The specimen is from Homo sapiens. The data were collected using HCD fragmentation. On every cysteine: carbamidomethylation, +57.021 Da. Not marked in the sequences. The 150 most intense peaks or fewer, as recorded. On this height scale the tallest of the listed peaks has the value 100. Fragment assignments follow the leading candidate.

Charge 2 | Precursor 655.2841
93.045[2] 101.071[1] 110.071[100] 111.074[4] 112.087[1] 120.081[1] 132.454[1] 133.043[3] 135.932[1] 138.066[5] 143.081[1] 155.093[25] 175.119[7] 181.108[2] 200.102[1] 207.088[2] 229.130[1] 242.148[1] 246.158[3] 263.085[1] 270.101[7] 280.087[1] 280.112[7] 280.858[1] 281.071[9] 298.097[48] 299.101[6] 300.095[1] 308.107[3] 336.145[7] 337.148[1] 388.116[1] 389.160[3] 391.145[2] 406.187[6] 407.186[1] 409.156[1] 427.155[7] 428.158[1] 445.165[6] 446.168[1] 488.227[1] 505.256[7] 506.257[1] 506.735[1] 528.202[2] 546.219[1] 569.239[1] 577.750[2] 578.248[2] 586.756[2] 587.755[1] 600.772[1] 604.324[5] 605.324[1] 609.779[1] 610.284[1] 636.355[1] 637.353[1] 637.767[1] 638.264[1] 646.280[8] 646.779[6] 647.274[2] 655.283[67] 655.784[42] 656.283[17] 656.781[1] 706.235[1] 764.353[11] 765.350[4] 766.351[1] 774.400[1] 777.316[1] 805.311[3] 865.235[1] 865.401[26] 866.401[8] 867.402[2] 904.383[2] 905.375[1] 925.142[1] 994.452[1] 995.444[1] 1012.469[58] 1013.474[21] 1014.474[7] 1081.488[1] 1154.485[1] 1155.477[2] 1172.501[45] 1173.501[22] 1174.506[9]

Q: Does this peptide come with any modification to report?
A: No modifications to list.

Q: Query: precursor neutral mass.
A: 1308.554 Da, i.e. (m/z − 1.00728) × 2.

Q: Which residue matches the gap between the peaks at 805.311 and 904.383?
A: Peak-to-peak difference 99.072; matches valine (V), residue mass 99.068.

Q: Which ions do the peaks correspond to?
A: y_1 at 175.119; y_2 at 246.158; y_3 at 406.187; y_4 at 505.256; y_5 at 604.324; y_6 at 764.353; y_7 at 865.401; y_8 at 1012.469; y_8^2+ at 506.735; y_9 at 1172.501; y_9^2+ at 586.756; b_2 at 298.097; b_3 at 445.165; b_4 at 546.219; b_6 at 805.311; b_7 at 904.383; y_2-17 at 229.130; y_3-17 at 389.160; y_4-17 at 488.227; y_8-18 at 994.452; y_9-18 at 1154.485; y_9-17 at 1155.477; y_9-18^2+ at 577.750; b_2-18 at 280.087; b_3-18 at 427.155; b_4-18 at 528.202; a_2 at 270.101; a_6 at 777.316; p-18^2+ at 646.280; p^2+ at 655.283; int. CF-28 at 280.112; int. CF at 308.107; int. CFT-18 at 391.145; int. CFT at 409.156; immonium H at 110.071; immonium R-17 at 112.087; immonium F at 120.081; immonium C(cam) at 133.043; immonium H isotope at 111.074; b_2 isotope at 299.101; b_3-18 isotope at 428.158; b_3 isotope at 446.168; y_4 isotope at 506.257; y_9-18^2+ isotope at 578.248; y_5 isotope at 605.324; p-18^2+ isotope at 646.779; p^2+ isotope at 655.784; p^2+ 2nd isotope at 656.283; p^2+ 3rd isotope at 656.781; y_6 isotope at 765.350; y_6 2nd isotope at 766.351; y_7 isotope at 866.401; y_7 2nd isotope at 867.402; y_8 isotope at 1013.474; y_8 2nd isotope at 1014.474; y_9 isotope at 1173.501; y_9 2nd isotope at 1174.506

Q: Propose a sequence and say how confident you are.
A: HCFTCVVCAR
Confidence in the match: high, 99%
Competing matches: none

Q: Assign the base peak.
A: The peak at m/z 110.071 is the ion immonium H, which here means the immonium ion of histidine.

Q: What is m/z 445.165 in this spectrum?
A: Assignment for m/z 445.165: b_3, i.e. the first 3 residues (HCF), charge 1+.

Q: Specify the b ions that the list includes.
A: b2, b3, b4, b6 and b7.

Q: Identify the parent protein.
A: Zyxin (ZYX, Q15942), residues 466 to 475.